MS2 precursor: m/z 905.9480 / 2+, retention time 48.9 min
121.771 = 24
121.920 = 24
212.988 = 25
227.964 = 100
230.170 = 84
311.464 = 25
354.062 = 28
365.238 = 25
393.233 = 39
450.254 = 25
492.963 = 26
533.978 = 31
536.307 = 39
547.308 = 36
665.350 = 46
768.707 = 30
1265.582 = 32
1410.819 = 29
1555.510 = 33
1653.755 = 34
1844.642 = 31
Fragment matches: cleaved tag (230.170); a1 (365.238); b1 (393.233); b2 (450.254); y2 (536.307); b3 (547.308); y3 (665.350)
Rank 1: [+229.1629]-YGPPVQC[+57.0215]DEC[+57.0215]K[+229.1629]
Probability correct: 99%
Calculated monoisotopic mass: 1809.8795 Da; Share of listed intensity explained: 38%; Cleavages seen: 5 of 10; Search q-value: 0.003; Source protein: LD21662p (anon-WO0172774.118, Q9VSW7); Location: 97-107; Organism: Drosophila melanogaster

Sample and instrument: This sample is of Drosophila melanogaster origin. The sample: material: embryos; time: 18-24 h after egg laying; extract: anti-HA immunoprecipitation; mixed conditions: BRWD3-HA IP and Oregon-R control IP, 3 replicates each. Proteins were proteolysed with trypsin. Setup: Orbitrap Fusion, HCD.